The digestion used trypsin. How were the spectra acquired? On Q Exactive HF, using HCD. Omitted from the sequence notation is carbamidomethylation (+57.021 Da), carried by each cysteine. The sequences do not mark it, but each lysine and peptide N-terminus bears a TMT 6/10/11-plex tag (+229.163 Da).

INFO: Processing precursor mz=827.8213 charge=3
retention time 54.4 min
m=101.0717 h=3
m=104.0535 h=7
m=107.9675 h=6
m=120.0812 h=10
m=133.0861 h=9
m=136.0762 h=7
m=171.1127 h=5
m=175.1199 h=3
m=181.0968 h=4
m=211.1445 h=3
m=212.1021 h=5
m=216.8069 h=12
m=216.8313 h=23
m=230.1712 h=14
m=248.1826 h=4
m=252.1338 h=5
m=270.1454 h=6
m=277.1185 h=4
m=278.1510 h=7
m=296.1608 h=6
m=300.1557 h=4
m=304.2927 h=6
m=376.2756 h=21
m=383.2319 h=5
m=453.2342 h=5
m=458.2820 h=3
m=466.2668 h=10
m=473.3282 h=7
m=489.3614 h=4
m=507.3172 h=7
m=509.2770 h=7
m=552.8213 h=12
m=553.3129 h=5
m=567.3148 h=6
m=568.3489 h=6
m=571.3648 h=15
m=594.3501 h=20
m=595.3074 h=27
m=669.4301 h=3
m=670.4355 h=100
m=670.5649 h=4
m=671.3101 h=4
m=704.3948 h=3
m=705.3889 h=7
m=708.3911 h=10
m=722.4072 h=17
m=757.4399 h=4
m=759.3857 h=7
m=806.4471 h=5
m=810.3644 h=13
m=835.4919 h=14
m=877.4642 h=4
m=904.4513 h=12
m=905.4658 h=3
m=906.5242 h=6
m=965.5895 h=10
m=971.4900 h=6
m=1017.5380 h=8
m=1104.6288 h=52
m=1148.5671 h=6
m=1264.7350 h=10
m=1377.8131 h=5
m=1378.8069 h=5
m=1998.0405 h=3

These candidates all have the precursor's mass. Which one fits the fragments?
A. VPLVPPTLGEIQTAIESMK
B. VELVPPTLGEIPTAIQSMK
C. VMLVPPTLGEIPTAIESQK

Choose B, VELVPPTLGEIPTAIQSMK.

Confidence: 0.99
Fragment assignments:
* 101.0717 = immonium Q
* 104.0535 = immonium M
* 171.1127 = int. LG
* 211.1445 = int. IP
* 230.1712 = intact tag
* 252.1338 = int. PTA-18
* 270.1454 = int. PTA
* 278.1510 = int. PPT-18
* 296.1608 = int. PPT
* 300.1557 = int. LGE
* 376.2756 = y1
* 383.2319 = int. IPTA
* 458.2820 = b2
* 466.2668 = int. PPTLG
* 507.3172 = y2
* 552.8213 = y8^2
* 571.3648 = b3
* 594.3501 = y3
* 595.3074 = int. PPTLGE
* 670.4355 = b4
* 704.3948 = y4-18
* 705.3889 = y4-17
* 722.4072 = y4
* 835.4919 = y5
* 906.5242 = y6
* 965.5895 = b7
* 1104.6288 = y8
* 1264.7350 = b10
* 1377.8131 = b11
* 1378.8069 = b11 13C